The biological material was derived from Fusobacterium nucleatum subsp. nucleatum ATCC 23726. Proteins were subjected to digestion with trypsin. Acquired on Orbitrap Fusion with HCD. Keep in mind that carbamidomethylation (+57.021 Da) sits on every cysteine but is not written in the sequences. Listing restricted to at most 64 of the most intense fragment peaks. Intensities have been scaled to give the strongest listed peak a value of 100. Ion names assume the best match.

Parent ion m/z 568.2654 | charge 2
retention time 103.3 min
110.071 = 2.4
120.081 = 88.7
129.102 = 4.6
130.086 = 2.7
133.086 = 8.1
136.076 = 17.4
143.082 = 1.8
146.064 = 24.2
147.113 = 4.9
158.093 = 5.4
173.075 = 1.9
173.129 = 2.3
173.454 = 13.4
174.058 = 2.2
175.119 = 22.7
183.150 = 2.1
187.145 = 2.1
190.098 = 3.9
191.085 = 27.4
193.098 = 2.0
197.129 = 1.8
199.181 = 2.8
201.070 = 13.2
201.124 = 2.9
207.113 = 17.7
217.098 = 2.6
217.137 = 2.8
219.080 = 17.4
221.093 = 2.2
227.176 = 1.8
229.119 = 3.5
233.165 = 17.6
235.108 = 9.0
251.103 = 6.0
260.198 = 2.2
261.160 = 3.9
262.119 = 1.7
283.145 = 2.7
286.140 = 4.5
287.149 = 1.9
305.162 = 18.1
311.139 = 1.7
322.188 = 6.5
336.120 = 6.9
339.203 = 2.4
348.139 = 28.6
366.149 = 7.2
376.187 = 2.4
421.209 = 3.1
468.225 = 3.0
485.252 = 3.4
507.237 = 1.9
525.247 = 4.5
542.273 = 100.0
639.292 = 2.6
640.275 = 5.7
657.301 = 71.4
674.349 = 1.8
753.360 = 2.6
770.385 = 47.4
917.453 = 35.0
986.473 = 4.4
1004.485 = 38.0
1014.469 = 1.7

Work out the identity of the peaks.
- y1, 175.119
- y2, 322.188
- y3, 485.252
- y4, 542.273
- y5, 657.301
- y6, 770.385
- y7, 917.453
- y8, 1004.485
- b2, 219.080
- b3, 366.149
- y1-NH3, 158.093
- y2-NH3, 305.162
- y3-NH3, 468.225
- y4-NH3, 525.247
- y5-H2O, 639.292
- y5-NH3, 640.275
- y6-NH3, 753.360
- y8-H2O, 986.473
- b2-H2O, 201.070
- b3-H2O, 348.139
- a2, 191.085
- internal GY-CO, 193.098
- internal LD-CO, 201.124
- internal SF-CO, 207.113
- internal SF-H2O, 217.098
- internal GY, 221.093
- internal LD, 229.119
- internal FL-CO, 233.165
- internal SF, 235.108
- internal FL, 261.160
- internal YF-CO, 283.145
- internal LDG, 286.140
- internal YF, 311.139
- internal DGY, 336.120
- internal FLD, 376.187
- imm. F, 120.081
- imm. Y, 136.076

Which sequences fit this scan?
* MSFLDGYFR (prob. 99%)

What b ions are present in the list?
b2 and b3.